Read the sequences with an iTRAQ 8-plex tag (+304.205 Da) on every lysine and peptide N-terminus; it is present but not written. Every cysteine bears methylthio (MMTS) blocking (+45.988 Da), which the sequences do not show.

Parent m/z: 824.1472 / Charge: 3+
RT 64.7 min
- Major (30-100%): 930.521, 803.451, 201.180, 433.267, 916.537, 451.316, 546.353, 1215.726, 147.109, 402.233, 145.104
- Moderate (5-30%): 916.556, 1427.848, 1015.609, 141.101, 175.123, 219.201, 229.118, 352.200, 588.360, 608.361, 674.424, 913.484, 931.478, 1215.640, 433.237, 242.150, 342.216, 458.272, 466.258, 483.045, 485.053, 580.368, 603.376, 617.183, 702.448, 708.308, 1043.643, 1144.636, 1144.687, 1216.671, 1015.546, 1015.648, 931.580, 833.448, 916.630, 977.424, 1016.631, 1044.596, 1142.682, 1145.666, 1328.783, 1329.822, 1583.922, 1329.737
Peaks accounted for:
| m/z | ion |
|---|---|
| 451.316 | y(1) +K |
| 833.448 | y(4) +MNH |
| 930.521 | y(5) +P |
| 1142.682 | y(7) +VL |
| 433.267 | b(1) +Q |
| 546.353 | b(2) +I |
| 674.424 | b(3) +Q |
| 803.451 | b(4) +E |
| 916.537 | b(5) +L |
| 1015.609 | b(6) +V |
| 1144.636 | b(7) +E |
| 1328.783 | b(9) +AI |
| 1427.848 | b(10) +V |
| 913.484 | y(5)-NH3 |
Likeliest peptide: QIQELVEAIVLPMNHK
Match confidence: 99%
Competing matches: none found
Modified residues: only the fixed ones
Calculated monoisotopic mass: 2469.4239 Da
Share of listed intensity explained: 38%
Cleavages seen: 12 of 15
From protein: 26S proteasome regulatory subunit 6A (PSMC3, P17980)
Protein positions: 194-209
Species: Homo sapiens
Neutral mass: 2469.420 Da
Order taken from the database: A8-I9, M13-H15

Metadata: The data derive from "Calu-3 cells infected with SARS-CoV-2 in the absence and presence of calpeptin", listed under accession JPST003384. Sampled organism(s): Homo sapiens. Sample conditions: strain: Calu-3; material: cells. Digestion protease: trypsin. Run on TripleTOF 5600.